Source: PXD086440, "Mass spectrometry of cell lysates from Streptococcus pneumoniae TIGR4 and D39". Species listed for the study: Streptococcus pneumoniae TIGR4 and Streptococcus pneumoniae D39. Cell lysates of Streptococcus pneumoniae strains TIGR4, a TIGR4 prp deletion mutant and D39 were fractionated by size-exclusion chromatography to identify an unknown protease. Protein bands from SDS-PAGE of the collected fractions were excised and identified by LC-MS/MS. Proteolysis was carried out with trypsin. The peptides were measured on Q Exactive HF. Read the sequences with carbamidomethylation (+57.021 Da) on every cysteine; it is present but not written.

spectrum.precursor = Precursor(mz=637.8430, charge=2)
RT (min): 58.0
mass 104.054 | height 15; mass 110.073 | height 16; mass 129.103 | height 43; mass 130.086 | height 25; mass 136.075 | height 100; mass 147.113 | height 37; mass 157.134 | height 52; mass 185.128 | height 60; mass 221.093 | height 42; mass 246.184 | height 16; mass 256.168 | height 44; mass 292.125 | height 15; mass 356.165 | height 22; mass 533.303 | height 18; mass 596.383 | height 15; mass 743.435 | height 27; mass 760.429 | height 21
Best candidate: IAAMQNLSAEVK
Confidence: 99%
Elemental formula: C54H95N15O18S | Theoretical neutral mass: 1273.6700 Da | Precursor error: +1.1 ppm | Intensity explained: 58% | Backbone bonds with an ion: 6 of 11 | Observed mass: 1273.671 Da
Marked peaks:
| m/z | ion |
|---|---|
| 185.128 | b(2) |
| 157.134 | a(2) |
| 256.168 | b(3) |
| 129.103 | y(1)-H2O |
| 147.113 | y(1) |
| 130.086 | y(1)-NH3 |
| 760.429 | y(7) |
| 533.303 | y(5) |
| 246.184 | y(2) |
| 104.054 | M immonium |